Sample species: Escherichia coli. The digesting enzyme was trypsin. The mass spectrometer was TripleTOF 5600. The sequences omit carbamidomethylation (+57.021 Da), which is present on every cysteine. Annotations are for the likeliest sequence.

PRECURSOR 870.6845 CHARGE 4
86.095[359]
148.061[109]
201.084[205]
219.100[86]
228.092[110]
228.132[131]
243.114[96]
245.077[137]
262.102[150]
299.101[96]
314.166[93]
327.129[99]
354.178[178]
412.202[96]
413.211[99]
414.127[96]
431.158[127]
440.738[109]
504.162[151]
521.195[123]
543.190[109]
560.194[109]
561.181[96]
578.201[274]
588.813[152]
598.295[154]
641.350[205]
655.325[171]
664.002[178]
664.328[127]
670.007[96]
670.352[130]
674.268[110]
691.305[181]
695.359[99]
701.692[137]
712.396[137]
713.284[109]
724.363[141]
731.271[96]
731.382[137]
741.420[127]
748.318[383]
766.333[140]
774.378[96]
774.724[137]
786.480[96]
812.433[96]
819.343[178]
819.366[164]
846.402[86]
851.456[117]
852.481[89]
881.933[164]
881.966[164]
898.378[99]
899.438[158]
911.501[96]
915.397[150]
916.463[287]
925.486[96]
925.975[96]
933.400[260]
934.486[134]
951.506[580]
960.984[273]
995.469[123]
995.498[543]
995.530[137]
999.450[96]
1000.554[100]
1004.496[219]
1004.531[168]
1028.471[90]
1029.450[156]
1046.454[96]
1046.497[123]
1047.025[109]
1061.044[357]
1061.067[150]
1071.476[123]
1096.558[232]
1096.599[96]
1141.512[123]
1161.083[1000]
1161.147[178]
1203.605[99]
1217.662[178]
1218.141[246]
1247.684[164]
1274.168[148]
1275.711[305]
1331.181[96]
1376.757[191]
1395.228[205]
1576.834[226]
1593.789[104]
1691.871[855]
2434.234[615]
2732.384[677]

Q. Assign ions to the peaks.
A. 148.06 is y1+, 262.10 is y2+, 578.20 is y6+, 748.32 is y8+, 819.34 is y9+, 933.40 is y10+, 1046.45 is y11+, 641.35 is b6+, 712.40 is b7+, 440.74 is b9++, 951.51 is b10+, 588.81 is b12++, 1275.71 is b13+, 1376.76 is b14+, 1576.83 is b16+, 1691.87 is b17+, 881.93 is b18++, 960.98 is b20++, 1004.50 is b21++, 670.01 is b21+++, 1061.04 is b22++, 1096.56 is b23++, 731.38 is b23+++, 1161.08 is b24++, 774.38 is b24+++, 2434.23 is b25+, 1274.17 is b26++, 1331.18 is b27++, 2732.38 is b28+, 1395.23 is b29++, 245.08 is y2-NH3+, 504.16 is y5-NH3+, 560.19 is y6-H2O+, 561.18 is y6-NH3+, 674.27 is y7-NH3+, 731.27 is y8-NH3+, 915.40 is y10-H2O+, 1028.47 is y11-H2O+, 1029.45 is y11-NH3+, 695.36 is b7-NH3+, 934.49 is b10-NH3+, 916.46 is b19-H2O++, 995.50 is b21-H2O++, 86.10 is immonium L/I

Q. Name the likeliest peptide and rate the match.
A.
#1 RRAAGEAPAAPQVTAEDASASLAELLNAGLGGSDNE - 99%